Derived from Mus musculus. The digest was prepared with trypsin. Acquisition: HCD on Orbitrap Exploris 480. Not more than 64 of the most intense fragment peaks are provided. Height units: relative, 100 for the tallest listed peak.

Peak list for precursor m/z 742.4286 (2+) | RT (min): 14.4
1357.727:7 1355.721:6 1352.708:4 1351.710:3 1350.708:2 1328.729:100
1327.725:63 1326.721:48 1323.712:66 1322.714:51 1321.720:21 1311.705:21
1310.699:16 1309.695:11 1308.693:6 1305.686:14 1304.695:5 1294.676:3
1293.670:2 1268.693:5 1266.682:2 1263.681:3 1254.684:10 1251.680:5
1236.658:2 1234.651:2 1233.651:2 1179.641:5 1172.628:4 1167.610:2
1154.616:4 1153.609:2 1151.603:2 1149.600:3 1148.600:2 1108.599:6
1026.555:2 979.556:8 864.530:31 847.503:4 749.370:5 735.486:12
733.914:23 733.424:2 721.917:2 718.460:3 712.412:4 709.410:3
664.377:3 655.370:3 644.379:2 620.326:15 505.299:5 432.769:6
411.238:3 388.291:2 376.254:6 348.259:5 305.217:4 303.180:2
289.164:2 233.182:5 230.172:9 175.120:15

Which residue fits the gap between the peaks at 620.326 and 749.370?
They sit 129.044 apart, and that matches glutamate (E) (residue mass 129.043).

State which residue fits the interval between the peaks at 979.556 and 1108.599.
The distance between the peaks is 129.043, which fits the residue mass of glutamate (E), 129.043.

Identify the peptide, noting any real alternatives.
(tmtpro)-AEDEK(tmtpro)QR
Match probability: 99%

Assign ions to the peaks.
y1	175.120
y2	303.180
y3	735.486
y4	864.530
y4 2+	432.769
y5	979.556
y6	1108.599
b1	376.254
b2	505.299
b3	620.326
b4	749.370
b6 2+	655.370
y3-NH3	718.460
y4-NH3	847.503
a1	348.259
precursor-H2O 2+	733.424
precursor-NH3 2+	733.914
tag ion	305.217

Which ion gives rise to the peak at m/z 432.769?
The peak at m/z 432.769 is the ion y4 2+, which here means the last 4 residues (EKQR), charge 2+.

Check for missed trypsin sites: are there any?
1; cleavage was missed after K5.

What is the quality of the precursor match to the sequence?
The deviation from the calculated m/z of 742.4217 is +9.4 ppm.

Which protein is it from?
Heat shock cognate 71 kDa protein (Hspa8, P63017), residues 527 to 533 (shared; other genes: 1).